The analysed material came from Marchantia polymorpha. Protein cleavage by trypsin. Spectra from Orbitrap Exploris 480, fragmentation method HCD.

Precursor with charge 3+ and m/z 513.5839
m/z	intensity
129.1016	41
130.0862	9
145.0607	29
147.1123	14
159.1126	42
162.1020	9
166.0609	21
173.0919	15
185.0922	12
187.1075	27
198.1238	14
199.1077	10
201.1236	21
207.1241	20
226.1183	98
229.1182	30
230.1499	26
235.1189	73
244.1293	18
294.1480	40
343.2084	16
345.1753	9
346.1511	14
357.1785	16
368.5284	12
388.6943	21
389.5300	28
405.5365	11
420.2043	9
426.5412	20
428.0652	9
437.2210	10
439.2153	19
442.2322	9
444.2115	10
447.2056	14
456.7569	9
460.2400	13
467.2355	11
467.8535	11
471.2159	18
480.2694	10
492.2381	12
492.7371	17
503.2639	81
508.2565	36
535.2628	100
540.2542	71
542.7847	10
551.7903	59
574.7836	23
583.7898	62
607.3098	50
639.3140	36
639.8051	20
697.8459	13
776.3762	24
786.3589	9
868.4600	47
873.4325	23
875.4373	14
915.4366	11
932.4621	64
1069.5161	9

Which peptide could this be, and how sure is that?
#1 GSVEPHGVNRPDM(+15.99)K [99%]

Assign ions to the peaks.
535.2628 y9 2+, 226.1183 b3-H2O, 503.2639 y9-CH4SO 2+, 932.4621 y8, 583.7898 y10 2+, 551.7903 y10-CH4SO 2+, 868.4600 y8-CH4SO, 129.1016 y1-H2O, 294.1480 y2, 639.3140 y11-H2O 2+, 508.2565 b10-H2O 2+, 145.0607 b2, 230.1499 y2-CH4SO, 776.3762 y6, 574.7836 y10-H2O 2+, 388.6943 y6 2+, 639.8051 y11-NH3 2+, 439.2153 b9 2+, 244.1293 b3, 147.1123 y1, 875.4373 y7, 697.8459 y12 2+, 915.4366 y8-NH3, 130.0862 y1-NH3, 1069.5161 y9, 345.1753 y3-CH4SO, 442.2322 y4-CH4SO

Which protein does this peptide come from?
non-specific serine/threonine protein kinase (AXG93_2190s1300, A0A176WGF7), residues 911 to 924; number of other genes with the same peptide: 2.

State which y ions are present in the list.
y1, y2, y6, y7, y8, y9, y10 and y12.

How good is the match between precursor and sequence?
Theoretical m/z = 513.5842, thus error = -0.6 ppm.